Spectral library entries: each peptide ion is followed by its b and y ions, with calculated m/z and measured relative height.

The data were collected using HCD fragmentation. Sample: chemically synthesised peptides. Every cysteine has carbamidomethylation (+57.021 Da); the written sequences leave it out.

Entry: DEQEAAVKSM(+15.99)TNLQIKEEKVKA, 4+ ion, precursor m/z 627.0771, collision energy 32
218.1499		0.660 y2
245.0768		0.980 b2
317.2183		0.120 y3
373.1354		0.350 b3
416.2504		0.080 y7²⁺
445.3133		0.090 y4
472.7924		0.080 y8²⁺
502.1780		0.170 b4
536.8217		0.060 y9²⁺
573.2151		0.050 b5
574.3559		0.080 y5
588.3292		0.420 y15³⁺
593.3637		0.110 y10²⁺
621.3521		0.430 y16³⁺
644.2522		0.040 b6
645.0311		0.690 y17³⁺
650.3852		0.070 y11²⁺
668.7101		1.000 y18³⁺
700.9090		0.150 y12²⁺
703.3985		0.220 y6
711.7243		0.720 y19³⁺
754.4105		0.310 y20³⁺
774.4267		0.140 y13²⁺
817.9427		0.490 y14²⁺
831.4935		0.290 y7
881.9902		0.360 y15²⁺
931.5244		0.050 y16²⁺
944.5775		0.170 y8
967.0430		0.080 y17²⁺
1002.5615		0.070 y18²⁺
1072.6361		0.080 y9

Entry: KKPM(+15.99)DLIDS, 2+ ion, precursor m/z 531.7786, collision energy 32
106.0499		0.450 y1
221.0768		1.000 y2
257.1972		0.280 b2
308.6598		0.140 b5²⁺
334.1609		0.050 y3
354.2500		0.020 b3
365.2018		0.500 b6²⁺
421.7439		0.130 b7²⁺
479.2573		0.430 b8²⁺
501.2854		0.090 b4
616.3123		0.260 b5
729.3964		0.730 b6
806.3600		0.090 y7
842.4804		0.400 b7
934.4550		0.020 y8
957.5074		0.080 b8

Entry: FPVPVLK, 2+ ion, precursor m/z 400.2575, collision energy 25
147.1128		0.100 y1
228.6627		0.020 y4²⁺
245.1284		0.180 b2
260.1969		0.100 y2
278.1969		0.020 y5²⁺
326.7232		1.000 y6²⁺
344.1969		0.080 b3
359.2653		0.020 y3
456.3181		0.760 y4
540.3181		0.040 b5
555.3865		0.350 y5
652.4392		0.460 y6

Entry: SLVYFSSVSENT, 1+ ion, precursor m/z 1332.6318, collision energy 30
201.1234		0.320 b2
234.1084		0.100 y2
300.1918		1.000 b3
450.1831		0.130 y4
463.2551		0.400 b4
610.3235		0.380 b5
636.2835		0.060 y6
697.3555		0.140 b6
784.3876		0.100 b7
970.4880		0.060 b9

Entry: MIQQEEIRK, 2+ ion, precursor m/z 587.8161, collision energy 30
147.1128		0.050 y1
245.1318		0.310 b2
303.2139		0.110 y2
373.1904		0.190 b3
416.2980		0.150 y3
465.7538		0.480 y7²⁺
501.2490		0.040 b4
522.2958		0.320 y8²⁺
545.3406		0.170 y4
630.2916		0.020 b5
674.3832		0.360 y5
802.4418		0.720 y6
930.5003		1.000 y7
1028.5193		0.030 b8
1043.5844		0.080 y8

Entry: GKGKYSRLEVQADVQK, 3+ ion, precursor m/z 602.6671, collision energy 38
147.1128		0.908 y1
186.1237		1.000 b2
243.1452		0.061 b3
275.1714		0.296 y2
371.2401		0.112 b4
374.2398		0.326 y3
389.2219		0.051 b7²⁺
489.2667		0.112 y4
510.2853		0.235 b9²⁺
534.3035		0.061 b5
559.8195		0.296 b10²⁺
560.3038		0.265 y5
623.8488		0.388 b11²⁺
636.8489		0.122 y11²⁺
659.3673		0.235 b12²⁺
688.3624		0.245 y6
716.8808		1.000 b13²⁺
718.3806		0.377 y12²⁺
766.4150		0.133 b14²⁺
782.4281		0.082 y13²⁺
787.4308		0.061 y7
810.9388		0.388 y14²⁺
1019.5632		0.173 b9
1118.6317		0.102 b10
1432.7543		0.194 b13

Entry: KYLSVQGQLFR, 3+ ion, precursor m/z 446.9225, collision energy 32
175.1190		0.300 y1
218.1394		0.020 y3²⁺
292.1656		0.050 b2
322.1874		0.480 y2
360.2080		0.010 b6²⁺
405.2496		0.150 b3
435.2714		0.610 y3
492.2816		0.390 b4
563.3300		0.240 y4
591.3501		0.350 b5
620.3515		1.000 y5
719.4086		0.030 b6
748.4100		0.170 y6
776.4301		0.030 b7
904.4887		0.010 b8

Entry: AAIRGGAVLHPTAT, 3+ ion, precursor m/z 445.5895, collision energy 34
120.0655		1.000 y1
143.0815		0.140 b2
191.1026		0.080 y2
292.1503		0.030 y3
348.7112		0.020 b8²⁺
389.2031		0.260 y4
405.2532		0.020 b9²⁺
412.2667		0.040 b4
473.7827		0.490 b10²⁺
522.3091		0.050 b11²⁺
526.3096		0.080 b6
572.8329		0.150 b12²⁺
596.8435		0.070 y12²⁺
597.3467		0.360 b7
608.3515		0.040 b13²⁺
632.3621		0.040 y13²⁺
639.3461		0.010 y6
696.4152		0.280 b8
809.4992		0.780 b9
946.5581		0.280 b10

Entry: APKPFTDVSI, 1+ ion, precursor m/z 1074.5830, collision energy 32
169.0972		0.250 b2
297.1921		0.360 b3
541.3133		0.310 b5
642.3610		0.100 b6
757.3879		0.410 b7
778.3981		1.000 y7
856.4564		0.650 b8
906.4931		0.380 y8
943.4883		0.230 b9
1003.5459		0.170 y9

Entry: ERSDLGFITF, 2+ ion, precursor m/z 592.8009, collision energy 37
166.0863		0.450 y1
267.1339		0.480 y2
286.1510		0.030 b2
373.1830		0.010 b3
488.2100		0.200 b4
510.2614		0.030 b9²⁺
601.2940		0.060 b5
658.3155		0.420 b6
805.3839		1.000 b7
918.4680		0.220 b8
1019.5156		0.030 b9

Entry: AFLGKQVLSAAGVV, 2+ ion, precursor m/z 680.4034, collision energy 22
118.0863		0.010 y1
217.1547		0.060 y2
219.1128		0.040 b2
274.1761		0.050 y3
332.1969		0.030 b3
345.2133		0.040 y4
416.2504		0.020 y5
472.7818		0.040 b9²⁺
503.2824		0.060 y6
508.3004		0.070 b10²⁺
543.8190		0.230 b11²⁺
571.3506		0.040 y12²⁺
572.3297		1.000 b12²⁺
616.3665		0.030 y7
621.8639		0.300 b13²⁺
645.3719		0.010 b6
744.4403		0.050 b7
857.5244		0.100 b8
944.5564		0.030 b9
1015.5935		0.050 b10
1028.6099		0.020 y11
1086.6306		0.070 b11
1143.6521		0.180 b12